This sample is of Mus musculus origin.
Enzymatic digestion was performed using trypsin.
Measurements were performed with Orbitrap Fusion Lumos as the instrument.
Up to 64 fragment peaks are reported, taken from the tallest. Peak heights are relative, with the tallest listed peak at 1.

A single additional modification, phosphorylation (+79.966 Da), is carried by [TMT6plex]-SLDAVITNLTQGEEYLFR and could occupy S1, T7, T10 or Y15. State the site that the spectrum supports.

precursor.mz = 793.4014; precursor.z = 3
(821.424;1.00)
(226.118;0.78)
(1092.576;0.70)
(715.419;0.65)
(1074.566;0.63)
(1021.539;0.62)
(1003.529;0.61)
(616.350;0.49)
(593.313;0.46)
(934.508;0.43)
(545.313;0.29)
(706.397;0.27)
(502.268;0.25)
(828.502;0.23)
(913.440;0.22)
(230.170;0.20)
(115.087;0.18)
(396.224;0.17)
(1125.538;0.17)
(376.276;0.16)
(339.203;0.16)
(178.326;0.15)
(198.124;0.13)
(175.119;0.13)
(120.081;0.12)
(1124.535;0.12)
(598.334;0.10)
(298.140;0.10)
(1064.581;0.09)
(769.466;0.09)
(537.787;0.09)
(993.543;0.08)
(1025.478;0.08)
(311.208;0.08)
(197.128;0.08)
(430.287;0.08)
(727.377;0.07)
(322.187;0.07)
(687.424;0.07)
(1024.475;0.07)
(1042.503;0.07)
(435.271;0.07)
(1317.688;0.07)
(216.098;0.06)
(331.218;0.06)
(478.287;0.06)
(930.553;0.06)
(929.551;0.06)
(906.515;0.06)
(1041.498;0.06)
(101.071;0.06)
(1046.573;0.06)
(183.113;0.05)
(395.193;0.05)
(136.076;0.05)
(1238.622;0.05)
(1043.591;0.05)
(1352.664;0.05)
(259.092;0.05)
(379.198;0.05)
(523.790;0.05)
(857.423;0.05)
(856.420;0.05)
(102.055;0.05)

Agreement with b7 at 929.551 and b8 at 1043.591 is found for T10 but not for T7. Agreement with y5 at 727.377, y7 at 913.440 and y8 at 1041.498 is found for T10 but not for Y15. Putting the modification on T10 matches b3 at 545.313, b4 at 616.350 and b5 at 715.419; putting it on S1 does not. With the modification at T10, the peptide reads [TMT6plex]-SLDAVITNLT[Phospho]QGEEYLFR.

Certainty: almost certain, 98%
Matched peaks: 101.071 is imm Q | 102.055 is imm E | 120.081 is imm F | 136.076 is imm Y | 175.119 is y1 | 230.170 is whole tag | 322.187 is y2 | 430.287 is b2 | 435.271 is y3 | 545.313 is b3 | 598.334 is y4 | 616.350 is b4 | 687.424 is a5 | 715.419 is b5 | 727.377 is y5 | 828.502 is b6 | 856.420 is y6 | 857.423 is y6 13C | 913.440 is y7 | 929.551 is b7 | 930.553 is b7 13C | 1024.475 is y8-17 | 1025.478 is y8-17 13C | 1041.498 is y8 | 1042.503 is y8 13C | 1043.591 is b8 | 1124.535 is y9-98